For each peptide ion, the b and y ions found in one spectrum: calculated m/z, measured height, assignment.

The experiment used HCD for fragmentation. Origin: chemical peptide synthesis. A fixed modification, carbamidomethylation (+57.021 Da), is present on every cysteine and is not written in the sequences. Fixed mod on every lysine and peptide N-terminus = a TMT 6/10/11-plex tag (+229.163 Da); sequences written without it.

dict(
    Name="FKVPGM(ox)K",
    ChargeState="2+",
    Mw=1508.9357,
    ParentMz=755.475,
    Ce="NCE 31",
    mzs=[376.28, 377.24, 567.36, 567.84, 580.33, 677.39, 734.50, 776.45, 833.56, 930.62, 987.64, 1133.71, 1134.67],
    intensities=[17, 15, 11, 8, 3, 87, 48, 18, 100, 2, 4, 11, 9],
    annotation=["y(1)", "b(1)", "y(6) 2+", "b(6) 2+", "y(3)", "y(4)", "b(2)", "y(5)", "b(3)", "b(4)", "b(5)", "y(6)", "b(6)"]
)

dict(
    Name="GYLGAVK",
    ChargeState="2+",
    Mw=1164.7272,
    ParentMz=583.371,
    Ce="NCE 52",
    mzs=[287.19, 376.28, 450.26, 475.34, 546.38, 563.34, 603.40, 620.36, 691.40, 716.49],
    intensities=[100, 36, 58, 11, 4, 18, 8, 36, 11, 2],
    annotation=["b(1)", "y(1)", "b(2)", "y(2)", "y(3)", "b(3)", "y(4)", "b(4)", "b(5)", "y(5)"]
)

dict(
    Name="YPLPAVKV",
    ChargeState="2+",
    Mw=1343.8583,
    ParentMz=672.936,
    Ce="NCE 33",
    mzs=[371.75, 393.23, 475.34, 476.82, 490.29, 574.41, 603.37, 614.40, 645.45, 742.50, 771.46, 855.59, 870.53, 952.64],
    intensities=[9, 100, 11, 2, 5, 6, 20, 13, 3, 40, 3, 3, 3, 52],
    annotation=["y(5) 2+", "b(1)", "y(2)", "y(7) 2+", "b(2)", "y(3)", "b(3)", "b(7) 2+", "y(4)", "y(5)", "b(5)", "y(6)", "b(6)", "y(7)"]
)

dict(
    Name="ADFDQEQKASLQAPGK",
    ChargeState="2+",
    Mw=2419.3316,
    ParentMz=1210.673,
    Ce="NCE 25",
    mzs=[376.28, 416.23, 530.35, 601.39, 678.33, 729.45, 743.46, 806.39, 842.53, 872.01, 910.48, 929.56, 935.43, 946.00, 1000.60, 1003.06, 1060.57, 1063.49, 1420.75, 1491.78, 1691.90, 1743.02, 1819.96],
    intensities=[8, 14, 100, 31, 35, 10, 6, 6, 5, 43, 9, 17, 14, 27, 16, 44, 11, 6, 10, 9, 7, 10, 5],
    annotation=["y(1)", "b(2)", "y(3)", "y(4)", "b(4)", "y(5)", "y(10) 2+", "b(5)", "y(6)", "y(12) 2+", "b(12) 2+", "y(7)", "b(6)", "b(13) 2+", "y(8)", "y(14) 2+", "y(15) 2+", "b(7)", "b(8)", "b(9)", "b(11)", "y(12)", "b(12)"]
)

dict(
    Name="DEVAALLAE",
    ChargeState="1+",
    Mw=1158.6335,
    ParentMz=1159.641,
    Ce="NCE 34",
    mzs=[345.20, 474.24, 573.31, 644.35, 715.38, 828.47, 941.55, 1012.59],
    intensities=[15, 43, 39, 64, 100, 61, 22, 7],
    annotation=["b(1)", "b(2)", "b(3)", "b(4)", "b(5)", "b(6)", "b(7)", "b(8)"]
)